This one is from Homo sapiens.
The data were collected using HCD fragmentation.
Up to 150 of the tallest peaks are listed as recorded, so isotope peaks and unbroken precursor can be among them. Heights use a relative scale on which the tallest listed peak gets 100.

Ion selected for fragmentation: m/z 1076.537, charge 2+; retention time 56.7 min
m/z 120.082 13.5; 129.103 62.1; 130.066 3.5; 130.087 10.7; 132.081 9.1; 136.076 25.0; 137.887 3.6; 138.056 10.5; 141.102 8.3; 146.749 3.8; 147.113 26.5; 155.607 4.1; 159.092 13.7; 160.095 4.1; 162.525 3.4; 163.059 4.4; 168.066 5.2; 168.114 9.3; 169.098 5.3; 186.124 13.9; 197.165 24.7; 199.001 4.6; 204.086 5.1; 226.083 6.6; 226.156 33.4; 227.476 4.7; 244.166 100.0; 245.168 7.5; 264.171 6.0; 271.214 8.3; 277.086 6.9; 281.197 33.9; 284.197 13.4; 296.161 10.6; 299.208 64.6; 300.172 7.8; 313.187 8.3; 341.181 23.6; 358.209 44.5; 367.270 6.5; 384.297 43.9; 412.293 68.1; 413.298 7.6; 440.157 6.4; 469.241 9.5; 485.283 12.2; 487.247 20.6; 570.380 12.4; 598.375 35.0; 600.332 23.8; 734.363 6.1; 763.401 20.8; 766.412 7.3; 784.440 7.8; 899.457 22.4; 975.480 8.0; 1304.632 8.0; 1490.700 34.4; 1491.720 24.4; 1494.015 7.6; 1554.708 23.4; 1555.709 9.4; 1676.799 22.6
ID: KGIIWGEDTLM[Oxidation]EYLENPK, probability 98%
Chemical formula: C97H150N22O31S | Matched intensity: 79% | Protein match: Cytochrome c (CYCS, P99999) | Residues: 56-73 | Organism: Homo sapiens | Order taken from the database: K1-G2, G6-E7, T9-E12
Peak labels:
129.103  y1-H2O
130.087  y1-NH3
136.076  immonium Y
147.113  y1
159.092  immonium W
160.095  immonium W isotope
168.114  b2-H2O
169.098  b2-NH3
186.124  b2
226.156  y2-H2O
244.166  y2
245.168  y2 isotope
271.214  a3
277.086  int M[Oxidation]E
281.197  b3-H2O
284.197  int GII
299.208  b3
300.172  int IW
341.181  y3-NH3
358.209  y3
384.297  a4
412.293  b4
413.298  b4 isotope
469.241  y4-H2O
487.247  y4
570.380  a5
598.375  b5
600.332  y5
763.401  y6
784.440  b7
899.457  b8
975.480  y8-CH4SO
1304.632  y11-CH4SO
1490.700  y13-CH4SO
1554.708  y13
1555.709  y13 isotope